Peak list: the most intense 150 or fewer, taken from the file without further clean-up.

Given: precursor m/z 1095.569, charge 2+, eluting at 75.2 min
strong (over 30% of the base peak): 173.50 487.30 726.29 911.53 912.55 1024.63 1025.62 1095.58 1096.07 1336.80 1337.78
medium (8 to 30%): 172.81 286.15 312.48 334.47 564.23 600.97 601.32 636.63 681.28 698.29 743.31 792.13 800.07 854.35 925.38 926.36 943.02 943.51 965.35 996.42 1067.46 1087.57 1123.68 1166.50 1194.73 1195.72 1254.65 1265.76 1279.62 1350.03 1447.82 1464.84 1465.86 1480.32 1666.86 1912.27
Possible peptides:
* [Formyl]-NYPEGHQAAAVLPVLDLAQR, probability 0.35
Measured neutral mass: 2189.123 Da
Peak annotations:
286.15	y2-NH3+
487.30	y4+
698.29	a6+
726.29	b6+
854.35	b7+
911.53	y8+
925.38	b8+
943.02	y18++
943.51	y18++ isotope
996.42	b9+
1024.63	y9+
1067.46	b10+
1123.68	y10+
1194.73	y11+
1265.76	y12+
1279.62	b12+
1336.80	y13+
1447.82	y14-NH3+
1464.84	y14+

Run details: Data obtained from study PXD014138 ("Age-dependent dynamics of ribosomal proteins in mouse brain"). The biological source of the sample is Mus musculus. The sample: strain: CD-1 IGS. enzyme=trypsin. Tandem mass spectra were obtained on Orbitrap Fusion.